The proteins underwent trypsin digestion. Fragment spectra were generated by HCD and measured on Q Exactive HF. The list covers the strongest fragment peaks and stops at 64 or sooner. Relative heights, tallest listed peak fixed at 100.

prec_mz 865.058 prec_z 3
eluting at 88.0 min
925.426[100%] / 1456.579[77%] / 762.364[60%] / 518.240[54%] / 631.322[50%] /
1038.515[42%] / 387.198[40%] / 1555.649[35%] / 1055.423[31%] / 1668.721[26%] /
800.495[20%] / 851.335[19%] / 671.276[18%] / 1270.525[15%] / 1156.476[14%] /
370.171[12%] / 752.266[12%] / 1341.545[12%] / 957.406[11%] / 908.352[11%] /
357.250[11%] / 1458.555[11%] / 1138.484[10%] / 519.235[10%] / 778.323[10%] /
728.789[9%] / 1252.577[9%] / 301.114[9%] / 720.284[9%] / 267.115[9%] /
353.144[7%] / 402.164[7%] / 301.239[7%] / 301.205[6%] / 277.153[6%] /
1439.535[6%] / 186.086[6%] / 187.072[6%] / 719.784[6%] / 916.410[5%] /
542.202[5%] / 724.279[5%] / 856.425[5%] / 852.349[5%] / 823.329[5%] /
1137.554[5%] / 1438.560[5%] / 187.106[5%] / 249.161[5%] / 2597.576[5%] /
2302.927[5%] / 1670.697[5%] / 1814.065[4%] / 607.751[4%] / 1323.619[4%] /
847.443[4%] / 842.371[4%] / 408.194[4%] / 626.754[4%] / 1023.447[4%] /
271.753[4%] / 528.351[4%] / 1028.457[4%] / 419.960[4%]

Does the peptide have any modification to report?
Yes. To report: cyclisation to pyroglutamate on the N-terminus.

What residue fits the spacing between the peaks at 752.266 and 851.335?
Gap 99.069: valine (V), residue mass 99.068.

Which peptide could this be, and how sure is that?
[Gln->pyro-Glu]-QMAGEDHVGFTNADVLYMLMPDR (confidence 99%)

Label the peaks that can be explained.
[(925.43, "y7"), (1456.58, "b14"), (762.36, "y6"), (518.24, "y4"), (631.32, "y5"), (1038.52, "y8"), (387.20, "y3"), (1555.65, "b15"), (1055.42, "b10"), (1668.72, "b16"), (851.34, "b8"), (671.28, "b13^2"), (1270.53, "b12"), (1156.48, "b11"), (370.17, "y3-NH3"), (752.27, "b7"), (1341.55, "b13"), (908.35, "b9"), (1138.48, "b11-H2O"), (778.32, "b15^2"), (728.79, "b14^2"), (301.11, "int NAD"), (720.28, "b14-NH3^2"), (402.16, "int TNAD"), (277.15, "int LY"), (1439.54, "b14-NH3"), (186.09, "int NA"), (187.07, "int GE"), (719.78, "b14-H2O^2"), (916.41, "b17^2"), (1438.56, "b14-H2O"), (249.16, "int LY-CO"), (1323.62, "y11"), (408.19, "int LYM"), (626.75, "b12-H2O^2")]

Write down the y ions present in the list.
y3, y4, y5, y6, y7, y8 and y11.

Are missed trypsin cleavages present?
Missed sites: 0.